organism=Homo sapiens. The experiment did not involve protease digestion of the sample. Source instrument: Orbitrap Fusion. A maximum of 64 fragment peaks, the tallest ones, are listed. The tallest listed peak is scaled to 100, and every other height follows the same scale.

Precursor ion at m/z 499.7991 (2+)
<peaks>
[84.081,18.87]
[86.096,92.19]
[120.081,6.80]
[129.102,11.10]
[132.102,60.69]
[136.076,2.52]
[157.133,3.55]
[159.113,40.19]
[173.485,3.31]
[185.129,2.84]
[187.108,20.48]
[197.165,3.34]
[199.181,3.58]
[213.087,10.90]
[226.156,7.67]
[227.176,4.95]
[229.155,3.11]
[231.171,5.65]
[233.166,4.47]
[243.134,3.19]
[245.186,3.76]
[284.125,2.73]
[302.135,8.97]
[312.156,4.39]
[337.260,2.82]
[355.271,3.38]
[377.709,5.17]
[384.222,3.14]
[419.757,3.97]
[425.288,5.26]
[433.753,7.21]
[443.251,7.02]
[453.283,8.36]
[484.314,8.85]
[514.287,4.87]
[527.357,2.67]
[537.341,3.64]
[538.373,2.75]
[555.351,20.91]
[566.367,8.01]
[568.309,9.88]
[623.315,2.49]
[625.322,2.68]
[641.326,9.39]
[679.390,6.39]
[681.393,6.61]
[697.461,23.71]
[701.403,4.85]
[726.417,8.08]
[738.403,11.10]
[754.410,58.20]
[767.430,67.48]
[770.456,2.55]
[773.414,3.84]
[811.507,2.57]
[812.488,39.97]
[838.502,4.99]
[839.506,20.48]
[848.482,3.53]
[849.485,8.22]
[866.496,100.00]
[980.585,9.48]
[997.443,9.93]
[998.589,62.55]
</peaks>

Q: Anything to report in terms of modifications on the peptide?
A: No reportable modification.

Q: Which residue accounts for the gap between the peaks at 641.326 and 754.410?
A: Observed difference: 113.084. Matching residue: leucine or isoleucine (L/I). Residue mass: 113.084.

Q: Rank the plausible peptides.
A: SVDPKNLLL, almost certain, 99%

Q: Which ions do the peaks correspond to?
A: 84.081 imm K-NH3 | 86.096 imm L/I | 132.102 y1 | 159.113 a2 | 187.108 b2 | 213.087 int(DP) | 226.156 int(PK) | 227.176 y2-H2O | 245.186 y2 | 284.125 b3-H2O | 302.135 b3 | 312.156 int(VDP) | 377.709 b7++ | 453.283 int(PKNL) | 566.367 int(PKNLL) | 623.315 b6-H2O | 641.326 b6 | 697.461 y6 | 726.417 a7 | 754.410 b7 | 812.488 y7 | 849.485 b8-H2O | 998.589 precursor

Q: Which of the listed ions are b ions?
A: b2, b3, b6 and b7.

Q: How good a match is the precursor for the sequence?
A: The m/z calculates to 499.7977, so the error is +2.9 ppm.